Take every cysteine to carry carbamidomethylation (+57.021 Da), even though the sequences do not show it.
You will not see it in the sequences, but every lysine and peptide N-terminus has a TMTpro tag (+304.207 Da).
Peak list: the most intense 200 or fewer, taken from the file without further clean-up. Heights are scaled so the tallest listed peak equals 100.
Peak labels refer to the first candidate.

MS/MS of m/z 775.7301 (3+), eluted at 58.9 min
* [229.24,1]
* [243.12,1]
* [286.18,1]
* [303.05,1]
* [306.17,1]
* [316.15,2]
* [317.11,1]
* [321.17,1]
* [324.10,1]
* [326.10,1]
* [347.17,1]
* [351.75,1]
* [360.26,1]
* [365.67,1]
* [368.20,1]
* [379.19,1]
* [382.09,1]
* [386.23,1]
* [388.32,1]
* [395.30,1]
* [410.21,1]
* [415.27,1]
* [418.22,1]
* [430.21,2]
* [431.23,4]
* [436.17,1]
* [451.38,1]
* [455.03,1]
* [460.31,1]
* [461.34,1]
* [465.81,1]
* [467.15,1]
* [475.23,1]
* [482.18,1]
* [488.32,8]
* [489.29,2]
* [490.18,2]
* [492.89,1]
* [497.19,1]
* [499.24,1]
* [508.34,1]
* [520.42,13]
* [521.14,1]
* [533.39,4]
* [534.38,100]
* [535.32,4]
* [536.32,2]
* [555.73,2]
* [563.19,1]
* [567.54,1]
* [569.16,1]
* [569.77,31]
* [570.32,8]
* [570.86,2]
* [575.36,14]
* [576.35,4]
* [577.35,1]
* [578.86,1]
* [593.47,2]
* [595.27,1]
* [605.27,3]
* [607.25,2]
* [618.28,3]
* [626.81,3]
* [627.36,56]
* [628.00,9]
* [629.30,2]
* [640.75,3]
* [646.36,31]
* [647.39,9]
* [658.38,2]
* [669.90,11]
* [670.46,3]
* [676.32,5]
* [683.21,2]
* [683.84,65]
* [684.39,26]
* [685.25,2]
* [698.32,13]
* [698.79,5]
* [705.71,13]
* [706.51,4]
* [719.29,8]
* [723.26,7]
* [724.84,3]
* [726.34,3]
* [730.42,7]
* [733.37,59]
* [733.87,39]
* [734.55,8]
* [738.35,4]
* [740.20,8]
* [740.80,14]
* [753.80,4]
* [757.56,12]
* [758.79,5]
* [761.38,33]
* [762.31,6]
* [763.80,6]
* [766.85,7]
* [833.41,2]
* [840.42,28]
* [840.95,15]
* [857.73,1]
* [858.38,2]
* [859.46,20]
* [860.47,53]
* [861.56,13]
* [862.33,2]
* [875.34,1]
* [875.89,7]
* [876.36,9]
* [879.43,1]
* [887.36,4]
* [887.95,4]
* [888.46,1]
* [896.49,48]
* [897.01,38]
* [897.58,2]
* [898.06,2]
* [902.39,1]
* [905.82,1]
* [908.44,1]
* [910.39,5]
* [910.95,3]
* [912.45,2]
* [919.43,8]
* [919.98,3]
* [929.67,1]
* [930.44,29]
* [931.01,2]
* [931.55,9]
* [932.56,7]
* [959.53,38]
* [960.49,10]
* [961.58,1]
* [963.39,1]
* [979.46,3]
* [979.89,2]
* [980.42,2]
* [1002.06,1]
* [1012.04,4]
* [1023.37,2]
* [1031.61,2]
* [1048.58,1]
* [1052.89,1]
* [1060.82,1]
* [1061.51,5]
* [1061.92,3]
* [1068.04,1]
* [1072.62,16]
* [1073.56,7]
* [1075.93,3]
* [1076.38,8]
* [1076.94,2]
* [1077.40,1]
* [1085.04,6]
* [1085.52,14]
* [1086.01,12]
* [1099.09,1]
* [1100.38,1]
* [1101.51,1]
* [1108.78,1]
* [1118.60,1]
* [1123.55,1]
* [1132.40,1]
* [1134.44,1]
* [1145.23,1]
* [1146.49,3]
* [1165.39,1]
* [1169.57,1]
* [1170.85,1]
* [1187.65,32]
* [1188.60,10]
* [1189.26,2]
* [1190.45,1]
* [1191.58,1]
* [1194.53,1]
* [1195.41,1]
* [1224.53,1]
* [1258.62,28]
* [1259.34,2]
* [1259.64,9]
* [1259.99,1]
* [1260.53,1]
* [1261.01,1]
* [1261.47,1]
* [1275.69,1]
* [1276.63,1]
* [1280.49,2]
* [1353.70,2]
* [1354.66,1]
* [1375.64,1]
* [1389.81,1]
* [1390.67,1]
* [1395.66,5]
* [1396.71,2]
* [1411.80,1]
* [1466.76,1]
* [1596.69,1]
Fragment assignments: y3+ +QQR = 431.23; y4+ +G = 488.32; y5+ +S = 575.36; y6+ +A = 646.36; y7+ +D = 761.38; y8+ +V = 860.47; y9+ +V = 959.53; y10+ +L = 1072.62; y11+ +D = 1187.65; y12+ +A = 1258.62; y13+ +H = 1395.66; y13++ = 698.32; y17++ = 896.49; b5+ = 730.42; b6+ +E = 859.46; b7+ +A = 930.44; b9++ +HA = 569.77; b10++ +D = 627.36; b11++ +L = 683.84; b12++ +V = 733.37; b14++ +VD = 840.42; b15++ +A = 876.36; b16++ +S = 919.43; b18++ +GQ = 1012.04; y6-NH3+ = 629.30; b3+ or b8++ = 534.38; y4+ 13C = 489.29; y5+ 13C = 576.35; y6+ 13C = 647.39; y7+ 13C = 762.31; y8+ 13C = 861.56; y9+ 13C = 960.49; y10+ 13C = 1073.56; y11+ 13C = 1188.60; y13+ 13C = 1396.71
Leading candidate: GGDPVEAHADLVVDASGQQR
Reliability: 0.99
Alternative assignments: -
Modified residues: only the fixed ones | Formula: C91[13C]7H158N28[15N]2O35 | Error: +0.1 ppm | Intensity explained: 59% | Backbone bonds with an ion: 15 of 19 | Organism: Streptomyces formicae | Measured neutral mass: 2324.168 Da | Residues the ladder does not order: G1-D3, P4-V5, Q19-R20

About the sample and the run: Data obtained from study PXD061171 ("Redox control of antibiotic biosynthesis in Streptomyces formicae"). Species sampled: Streptomyces formicae. Experimental condition: material: whole-cell biomass; medium: SFM agar; time: 5 days growth. For digestion, trypsin was used. Mass spectrometer Orbitrap Eclipse, fragmentation CID. The fragment scans are low resolution (about ±0.5 m/z).